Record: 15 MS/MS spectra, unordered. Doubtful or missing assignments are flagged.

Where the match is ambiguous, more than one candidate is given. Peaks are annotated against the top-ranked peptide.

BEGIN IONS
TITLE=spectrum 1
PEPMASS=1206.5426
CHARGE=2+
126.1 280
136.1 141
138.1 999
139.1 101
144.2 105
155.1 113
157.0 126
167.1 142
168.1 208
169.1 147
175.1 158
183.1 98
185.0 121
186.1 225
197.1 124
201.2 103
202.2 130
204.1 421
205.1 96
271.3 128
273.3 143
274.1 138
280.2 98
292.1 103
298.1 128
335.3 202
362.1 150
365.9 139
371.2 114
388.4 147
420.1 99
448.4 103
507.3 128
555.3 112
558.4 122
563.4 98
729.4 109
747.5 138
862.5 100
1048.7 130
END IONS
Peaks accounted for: none
Match: unassigned

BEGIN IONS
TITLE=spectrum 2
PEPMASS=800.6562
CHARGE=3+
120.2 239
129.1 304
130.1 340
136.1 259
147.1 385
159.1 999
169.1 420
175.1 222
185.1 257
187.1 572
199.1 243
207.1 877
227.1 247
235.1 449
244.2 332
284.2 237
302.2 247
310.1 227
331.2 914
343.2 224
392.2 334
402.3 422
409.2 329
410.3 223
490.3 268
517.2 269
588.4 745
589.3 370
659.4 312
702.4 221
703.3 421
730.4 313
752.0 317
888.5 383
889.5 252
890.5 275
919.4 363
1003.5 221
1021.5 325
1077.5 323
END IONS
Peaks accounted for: none
Match: no peptide assigned

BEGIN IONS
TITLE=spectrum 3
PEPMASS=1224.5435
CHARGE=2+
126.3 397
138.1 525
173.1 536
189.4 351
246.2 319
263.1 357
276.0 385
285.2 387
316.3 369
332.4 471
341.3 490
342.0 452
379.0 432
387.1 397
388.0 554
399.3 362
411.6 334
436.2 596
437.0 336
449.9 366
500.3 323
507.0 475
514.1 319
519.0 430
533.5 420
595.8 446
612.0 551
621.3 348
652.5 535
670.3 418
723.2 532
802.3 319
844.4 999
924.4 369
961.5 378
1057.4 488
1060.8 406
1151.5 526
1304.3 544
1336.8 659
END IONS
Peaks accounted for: none
Match: no peptide assigned

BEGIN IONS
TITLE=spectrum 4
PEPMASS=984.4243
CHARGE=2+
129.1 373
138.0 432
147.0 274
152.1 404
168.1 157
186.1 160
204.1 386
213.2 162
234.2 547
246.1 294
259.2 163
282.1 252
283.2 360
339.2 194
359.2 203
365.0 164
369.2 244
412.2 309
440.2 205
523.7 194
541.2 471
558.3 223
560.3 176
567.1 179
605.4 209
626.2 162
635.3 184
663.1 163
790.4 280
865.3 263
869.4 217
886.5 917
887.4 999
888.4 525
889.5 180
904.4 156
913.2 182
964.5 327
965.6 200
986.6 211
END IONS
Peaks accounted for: none
Match: unassigned

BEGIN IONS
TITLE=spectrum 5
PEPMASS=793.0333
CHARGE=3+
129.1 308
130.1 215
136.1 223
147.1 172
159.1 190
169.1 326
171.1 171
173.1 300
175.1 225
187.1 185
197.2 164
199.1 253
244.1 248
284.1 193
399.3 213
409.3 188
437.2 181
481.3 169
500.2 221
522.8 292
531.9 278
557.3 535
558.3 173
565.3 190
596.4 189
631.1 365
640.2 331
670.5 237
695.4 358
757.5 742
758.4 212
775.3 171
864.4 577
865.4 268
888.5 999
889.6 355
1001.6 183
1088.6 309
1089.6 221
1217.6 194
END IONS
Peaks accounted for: 888.5 [y8], 757.5 [y7], 864.4 [b9-H3PO4], 557.3 [y5], 889.6 [y8 13C], 640.2 [b13-H3PO4 2+], 169.1 [b2-H2O], 1088.6 [y10], 531.9 [b11-H3PO4 2+], 865.4 [b9-H3PO4 13C], 244.1 [y2-H2O], 670.5 [y6], 175.1 [y1], 1089.6 [y10 13C], 500.2 [y4], 399.3 [y3], 758.4 [y7 13C], 1217.6 [y11], 159.1 [a2], 596.4 [b12-H3PO4 2+], 409.3 [a4], 187.1 [b2], 1001.6 [y9], 437.2 [b4], 558.3 [y5 13C], 481.3 [b10-H3PO4 2+]
Match: GELHS[+79.9663]GSLTPTESIMSLGTHSR
Probability correct: 0.35
Could also be: GELHSGSLT[+79.9663]PTESIMSLGTHSR (0.35); GELHSGSLTPT[+79.9663]ESIMSLGTHSR (0.15); GELHSGS[+79.9663]LTPTESIMSLGTHSR (0.15)
Species: Mus musculus

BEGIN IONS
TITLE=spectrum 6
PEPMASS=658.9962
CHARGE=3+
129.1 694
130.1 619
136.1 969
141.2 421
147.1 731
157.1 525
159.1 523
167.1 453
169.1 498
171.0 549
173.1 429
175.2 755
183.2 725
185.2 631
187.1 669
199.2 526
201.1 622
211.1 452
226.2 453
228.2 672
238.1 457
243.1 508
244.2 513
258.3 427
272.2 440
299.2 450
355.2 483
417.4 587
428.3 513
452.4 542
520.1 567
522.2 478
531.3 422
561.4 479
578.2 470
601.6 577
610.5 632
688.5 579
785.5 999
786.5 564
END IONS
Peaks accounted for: none
Match: not identified

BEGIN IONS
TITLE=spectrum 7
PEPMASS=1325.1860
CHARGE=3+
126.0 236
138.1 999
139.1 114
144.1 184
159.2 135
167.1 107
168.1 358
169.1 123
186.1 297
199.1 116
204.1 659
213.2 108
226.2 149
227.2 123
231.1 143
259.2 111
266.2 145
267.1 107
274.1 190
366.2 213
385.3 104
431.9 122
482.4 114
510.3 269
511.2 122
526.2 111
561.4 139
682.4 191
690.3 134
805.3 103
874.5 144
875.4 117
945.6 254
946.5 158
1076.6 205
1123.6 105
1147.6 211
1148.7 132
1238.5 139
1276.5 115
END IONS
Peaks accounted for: none
Match: unassigned

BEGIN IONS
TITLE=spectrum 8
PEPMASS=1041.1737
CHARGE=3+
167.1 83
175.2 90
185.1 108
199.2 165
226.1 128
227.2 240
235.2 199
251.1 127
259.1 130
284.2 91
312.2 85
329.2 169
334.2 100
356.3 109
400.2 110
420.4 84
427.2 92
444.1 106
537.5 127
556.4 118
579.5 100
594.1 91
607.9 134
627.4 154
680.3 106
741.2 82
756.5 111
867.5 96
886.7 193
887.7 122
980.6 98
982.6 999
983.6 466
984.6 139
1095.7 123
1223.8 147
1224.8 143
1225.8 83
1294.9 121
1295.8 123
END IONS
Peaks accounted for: none
Match: unidentified

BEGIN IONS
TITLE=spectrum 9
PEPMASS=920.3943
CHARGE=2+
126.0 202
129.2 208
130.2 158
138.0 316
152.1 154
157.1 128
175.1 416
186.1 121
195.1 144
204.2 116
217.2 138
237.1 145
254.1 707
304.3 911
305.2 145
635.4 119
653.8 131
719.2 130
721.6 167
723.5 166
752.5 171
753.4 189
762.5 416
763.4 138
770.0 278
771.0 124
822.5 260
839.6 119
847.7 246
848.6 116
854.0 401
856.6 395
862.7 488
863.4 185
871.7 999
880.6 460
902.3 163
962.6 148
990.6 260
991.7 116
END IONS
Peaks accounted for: none
Match: no peptide assigned

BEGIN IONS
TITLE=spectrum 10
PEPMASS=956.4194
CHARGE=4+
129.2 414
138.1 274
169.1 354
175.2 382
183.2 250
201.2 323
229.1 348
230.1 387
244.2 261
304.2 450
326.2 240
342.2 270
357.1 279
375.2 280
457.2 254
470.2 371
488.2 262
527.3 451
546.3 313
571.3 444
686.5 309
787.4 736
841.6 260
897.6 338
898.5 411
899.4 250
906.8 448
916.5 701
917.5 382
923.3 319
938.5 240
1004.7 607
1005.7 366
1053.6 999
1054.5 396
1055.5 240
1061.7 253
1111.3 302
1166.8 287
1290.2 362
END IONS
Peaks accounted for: 1053.6 [y18 2+ or y9-H3PO4], 787.4 [y7-H3PO4], 916.5 [y8-H3PO4], 1004.7 [y18-H3PO4 2+ or y17 2+], 527.3 [y9-H3PO4 2+], 304.2 [y2], 898.5 [b17-H2O 2+], 175.2 [y1], 470.2 [b5-H2O], 1290.2 [y22 2+], 229.1 [b2], 201.2 [a2], 546.3 [y4], 686.5 [y6-H3PO4], 1166.8 [y10-H3PO4], 357.1 [y5 2+], 488.2 [b5], 1061.7 [y19-H3PO4 2+], 326.2 [b3-H2O]
Match: IDDGSLTSQTKPEDDNPVENEDASIHETAS[+79.9663]LEER via the M+1 peak
Probability correct: 0.75
Could also be: IDDGSLTSQTKPEDDNPVENEDASIHET[+79.9663]ASLEER via the M+1 peak (0.20)
Species: Mus musculus

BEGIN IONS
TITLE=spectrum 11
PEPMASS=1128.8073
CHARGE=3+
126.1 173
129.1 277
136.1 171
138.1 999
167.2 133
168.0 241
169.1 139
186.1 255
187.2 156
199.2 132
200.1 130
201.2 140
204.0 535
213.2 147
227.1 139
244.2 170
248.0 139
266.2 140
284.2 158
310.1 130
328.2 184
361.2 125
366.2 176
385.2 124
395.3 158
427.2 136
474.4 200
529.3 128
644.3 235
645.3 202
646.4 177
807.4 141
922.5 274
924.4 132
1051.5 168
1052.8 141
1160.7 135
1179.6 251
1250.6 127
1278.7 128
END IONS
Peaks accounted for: none
Match: none found

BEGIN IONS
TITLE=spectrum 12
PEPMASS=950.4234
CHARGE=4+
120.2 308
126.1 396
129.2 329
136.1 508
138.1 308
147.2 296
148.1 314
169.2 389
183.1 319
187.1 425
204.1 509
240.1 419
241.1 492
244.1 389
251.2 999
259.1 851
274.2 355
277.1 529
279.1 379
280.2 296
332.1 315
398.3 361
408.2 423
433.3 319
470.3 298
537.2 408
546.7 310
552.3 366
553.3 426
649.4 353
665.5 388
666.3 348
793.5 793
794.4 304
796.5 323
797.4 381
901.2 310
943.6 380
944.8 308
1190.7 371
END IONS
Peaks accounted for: none
Match: none found

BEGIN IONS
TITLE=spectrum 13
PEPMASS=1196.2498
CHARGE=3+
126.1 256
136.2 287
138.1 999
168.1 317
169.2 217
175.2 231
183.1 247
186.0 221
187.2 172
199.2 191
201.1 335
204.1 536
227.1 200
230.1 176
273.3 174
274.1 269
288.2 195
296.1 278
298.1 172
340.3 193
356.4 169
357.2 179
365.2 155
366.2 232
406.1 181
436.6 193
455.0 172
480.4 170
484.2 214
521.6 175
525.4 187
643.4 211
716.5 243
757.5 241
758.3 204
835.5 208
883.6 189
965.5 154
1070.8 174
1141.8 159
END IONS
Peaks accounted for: none
Match: no reliable match

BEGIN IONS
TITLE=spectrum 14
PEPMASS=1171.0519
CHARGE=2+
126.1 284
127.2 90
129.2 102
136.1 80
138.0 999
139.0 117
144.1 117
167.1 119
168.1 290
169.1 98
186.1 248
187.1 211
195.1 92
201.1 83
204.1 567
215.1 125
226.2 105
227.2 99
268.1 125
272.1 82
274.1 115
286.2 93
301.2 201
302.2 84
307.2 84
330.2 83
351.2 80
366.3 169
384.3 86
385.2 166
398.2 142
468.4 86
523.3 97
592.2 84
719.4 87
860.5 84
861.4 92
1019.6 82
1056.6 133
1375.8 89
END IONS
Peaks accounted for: none
Match: unassigned

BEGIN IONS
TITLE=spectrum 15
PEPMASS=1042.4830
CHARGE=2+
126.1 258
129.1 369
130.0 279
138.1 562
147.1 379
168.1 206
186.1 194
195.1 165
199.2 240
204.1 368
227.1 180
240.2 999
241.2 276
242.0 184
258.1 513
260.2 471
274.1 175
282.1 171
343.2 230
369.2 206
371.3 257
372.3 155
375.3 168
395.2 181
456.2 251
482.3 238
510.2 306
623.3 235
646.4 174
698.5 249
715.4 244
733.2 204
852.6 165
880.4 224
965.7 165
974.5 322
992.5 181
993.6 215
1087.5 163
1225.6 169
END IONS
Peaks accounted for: none
Match: unknown

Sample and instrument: The analysed material came from Mus musculus. Analysis was carried out on Orbitrap Fusion Lumos. MS2 resolution: low (0.5 m/z tolerance).